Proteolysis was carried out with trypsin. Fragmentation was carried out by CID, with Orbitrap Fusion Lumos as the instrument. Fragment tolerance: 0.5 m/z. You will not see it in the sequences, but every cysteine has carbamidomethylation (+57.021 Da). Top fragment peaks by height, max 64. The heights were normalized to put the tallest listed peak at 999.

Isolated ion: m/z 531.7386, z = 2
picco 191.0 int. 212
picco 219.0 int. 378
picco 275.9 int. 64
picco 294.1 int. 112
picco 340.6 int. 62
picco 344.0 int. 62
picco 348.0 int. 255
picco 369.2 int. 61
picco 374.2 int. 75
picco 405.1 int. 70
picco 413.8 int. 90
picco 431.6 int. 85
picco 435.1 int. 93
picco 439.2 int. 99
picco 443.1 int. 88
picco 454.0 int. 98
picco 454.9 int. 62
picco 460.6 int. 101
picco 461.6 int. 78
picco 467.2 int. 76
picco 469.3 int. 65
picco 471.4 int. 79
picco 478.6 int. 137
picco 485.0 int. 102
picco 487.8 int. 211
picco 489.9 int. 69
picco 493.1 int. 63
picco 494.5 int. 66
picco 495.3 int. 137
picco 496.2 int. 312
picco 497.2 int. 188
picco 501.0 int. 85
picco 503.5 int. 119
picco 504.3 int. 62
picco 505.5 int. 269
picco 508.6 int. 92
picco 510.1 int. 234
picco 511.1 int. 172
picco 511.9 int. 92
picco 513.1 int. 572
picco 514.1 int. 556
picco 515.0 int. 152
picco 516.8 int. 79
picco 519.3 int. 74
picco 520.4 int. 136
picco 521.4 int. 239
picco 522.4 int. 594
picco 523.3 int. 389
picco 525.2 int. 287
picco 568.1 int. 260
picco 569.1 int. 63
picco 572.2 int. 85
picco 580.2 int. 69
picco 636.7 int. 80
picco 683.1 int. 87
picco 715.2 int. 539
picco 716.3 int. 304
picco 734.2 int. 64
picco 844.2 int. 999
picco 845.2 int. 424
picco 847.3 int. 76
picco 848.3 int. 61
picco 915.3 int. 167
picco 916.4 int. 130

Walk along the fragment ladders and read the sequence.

The precursor at m/z 531.7386 with charge 2+ has a neutral mass of 1061.463 Da.

With water plus a proton (19.018) as the starting point, the y ladder from the C-terminus reads:
y2 294.1: +275.1 = a gap consistent with C(+57.02) + D, or F + K/Q, or K/Q + M(+15.99)
y3 454.0: +159.9 = C(+57.02)
y4 568.1: +114.1 = N
y5 715.2: +147.1 = F
y6 844.2: +129.0 = E
y7 915.3: +71.1 = A
Interval from the last y ion to the full peptide (MH+): 147.2 = F

b ions, from the N-terminus, starting at a proton (1.007):
b2 219.0: +218.0 = a gap consistent with A + F, or A + M(+15.99), or M + S
b3 348.0: +129.0 = E
b4 495.3: +147.3 = F

Together the steps give FAEFNC[275.1 Da], with each open stretch written as its mass.

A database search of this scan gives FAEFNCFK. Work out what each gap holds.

- FK: calculated 275.163, observed 275.1
Total: 1061.464 Da calculated, 1061.463 Da from the precursor.

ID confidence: 99%
Fragment ions:
  191.0 a2
  219.0 b2
  294.1 y2
  348.0 b3
  454.0 y3
  467.2 a4
  495.3 b4
  522.4 p-H2O^2+
  568.1 y4
  569.1 y4 13C
  715.2 y5
  716.3 y5 13C
  844.2 y6
  845.2 y6 13C
  915.3 y7